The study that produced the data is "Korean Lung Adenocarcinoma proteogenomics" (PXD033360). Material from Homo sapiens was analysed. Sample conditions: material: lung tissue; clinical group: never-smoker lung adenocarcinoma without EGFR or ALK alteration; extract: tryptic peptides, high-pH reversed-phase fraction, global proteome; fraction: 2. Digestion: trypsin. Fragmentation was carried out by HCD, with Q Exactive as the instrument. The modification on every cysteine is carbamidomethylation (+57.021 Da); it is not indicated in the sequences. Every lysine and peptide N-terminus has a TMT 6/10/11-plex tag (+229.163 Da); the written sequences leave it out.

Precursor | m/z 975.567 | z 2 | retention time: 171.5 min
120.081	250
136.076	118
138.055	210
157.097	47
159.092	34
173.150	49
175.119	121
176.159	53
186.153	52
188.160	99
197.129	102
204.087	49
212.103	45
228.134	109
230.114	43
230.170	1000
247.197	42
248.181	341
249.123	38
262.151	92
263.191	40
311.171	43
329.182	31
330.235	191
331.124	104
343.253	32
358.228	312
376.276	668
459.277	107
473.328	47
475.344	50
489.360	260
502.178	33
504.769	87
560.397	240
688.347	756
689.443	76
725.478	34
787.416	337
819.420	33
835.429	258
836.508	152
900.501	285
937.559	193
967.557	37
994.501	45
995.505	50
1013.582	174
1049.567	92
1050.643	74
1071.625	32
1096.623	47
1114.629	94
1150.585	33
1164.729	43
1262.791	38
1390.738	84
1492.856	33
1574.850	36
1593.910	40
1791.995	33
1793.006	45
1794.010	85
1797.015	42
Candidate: QTNDVLLTFEALK (99%)
Formula: C83[13C]8H150N18[15N]2O26; Theoretical neutral mass: 1949.1239 Da; Intensity explained: 66%; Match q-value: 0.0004; Measured neutral mass: 1949.119 Da
Identified fragments:
120.081	250 (immonium F)
136.076	118 (?)
138.055	210 (?)
157.097	47 (?)
159.092	34 (?)
173.150	49 (?)
175.119	121 (?)
176.159	53 (?)
186.153	52 (?)
188.160	99 (?)
197.129	102 (?)
204.087	49 (?)
212.103	45 (?)
228.134	109 (?)
230.114	43 (?)
230.170	1000 (tag ion)
247.197	42 (?)
248.181	341 (?)
249.123	38 (internal-TF)
262.151	92 (?)
263.191	40 (?)
311.171	43 (?)
329.182	31 (?)
330.235	191 (a1)
331.124	104 (internal-TND)
343.253	32 (?)
358.228	312 (b1)
376.276	668 (y1)
459.277	107 (b2)
473.328	47 (?)
475.344	50 (?)
489.360	260 (y2)
502.178	33 (?)
504.769	87 (?)
560.397	240 (y3)
688.347	756 (b4)
689.443	76 (y4)
725.478	34 (?)
787.416	337 (b5)
819.420	33 (?)
835.429	258 (?)
836.508	152 (y5)
900.501	285 (b6)
937.559	193 (y6)
967.557	37 (?)
994.501	45 (?)
995.505	50 (?)
1013.582	174 (b7)
1049.567	92 (?)
1050.643	74 (y7)
1071.625	32 (?)
1096.623	47 (b8-18)
1114.629	94 (b8)
1150.585	33 (?)
1164.729	43 (?)
1262.791	38 (y9)
1390.738	84 (b10)
1492.856	33 (?)
1574.850	36 (b12)
1593.910	40 (?)
1791.995	33 (?)
1793.006	45 (?)
1794.010	85 (?)
1797.015	42 (?)